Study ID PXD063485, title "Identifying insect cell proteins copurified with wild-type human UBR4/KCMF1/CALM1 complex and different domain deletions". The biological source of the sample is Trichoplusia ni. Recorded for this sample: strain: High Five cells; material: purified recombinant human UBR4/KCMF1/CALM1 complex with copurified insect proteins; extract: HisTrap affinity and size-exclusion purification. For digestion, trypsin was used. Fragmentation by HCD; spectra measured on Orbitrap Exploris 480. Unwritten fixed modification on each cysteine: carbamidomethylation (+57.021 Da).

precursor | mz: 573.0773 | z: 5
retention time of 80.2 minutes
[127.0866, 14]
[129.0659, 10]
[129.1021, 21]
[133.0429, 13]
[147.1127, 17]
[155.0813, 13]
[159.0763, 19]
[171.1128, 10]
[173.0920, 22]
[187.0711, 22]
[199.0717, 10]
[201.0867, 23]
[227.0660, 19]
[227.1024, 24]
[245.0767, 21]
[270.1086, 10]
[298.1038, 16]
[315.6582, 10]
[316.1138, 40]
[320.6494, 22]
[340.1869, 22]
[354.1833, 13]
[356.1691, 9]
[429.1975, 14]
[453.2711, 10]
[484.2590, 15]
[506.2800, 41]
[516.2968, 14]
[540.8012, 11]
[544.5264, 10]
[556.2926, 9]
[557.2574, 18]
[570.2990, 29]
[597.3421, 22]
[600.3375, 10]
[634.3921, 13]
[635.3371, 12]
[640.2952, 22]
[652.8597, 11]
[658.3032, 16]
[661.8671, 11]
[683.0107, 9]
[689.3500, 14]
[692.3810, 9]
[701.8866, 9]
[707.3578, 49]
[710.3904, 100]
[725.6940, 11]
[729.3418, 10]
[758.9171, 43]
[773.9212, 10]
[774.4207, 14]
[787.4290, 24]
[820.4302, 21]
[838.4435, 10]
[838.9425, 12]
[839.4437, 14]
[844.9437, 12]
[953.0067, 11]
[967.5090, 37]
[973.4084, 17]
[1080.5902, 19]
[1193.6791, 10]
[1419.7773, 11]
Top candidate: IGEEQTAEDAEDGPPELLFIHGGHTAK (prob. 99%)
Elemental formula: C124H189N33O45
Theoretical neutral mass: 2860.3515 Da
Precursor error: -0.5 ppm
Intensity explained: 78%
Protein match: Probable histone-binding protein Caf1 (LOC113509042, A0A7E5X604)
Observed mass: 2860.350 Da
Order not shown by the fragments: I1-G2, E8-D9, A10-E11, F19-I20, G22-A26
Interpreted peaks: 127.0866: internal GP-CO, 129.1021: y1-H2O, 147.1127: y1, 155.0813: internal GP, 159.0763: internal GE-CO, 171.1128: b2, 173.0920: internal TA, 187.0711: internal GE, 201.0867: internal AE, 227.0660: internal ED-H2O, 227.1024: internal PE, 245.0767: internal ED, 270.1086: internal DGP, 298.1038: internal GEE-H2O, 316.1138: internal GEE, 340.1869: internal PEL, 354.1833: y7++, 429.1975: b4, 453.2711: internal PELL, 484.2590: y9++, 506.2800: y14+++, 540.8012: y10++, 557.2574: b5, 570.2990: y6, 597.3421: y11++, 600.3375: internal PELLF, 640.2952: b6-H2O, 652.8597: y12-H2O++, 658.3032: b6, 661.8671: y12++, 689.3500: y7-H2O, 707.3578: y7, 710.3904: y13++, 729.3418: b7, 758.9171: y14++, 787.4290: y15++, 844.9437: y16++, 967.5090: y9, 973.4084: b9, 1080.5902: y10, 1193.6791: y11, 1419.7773: y13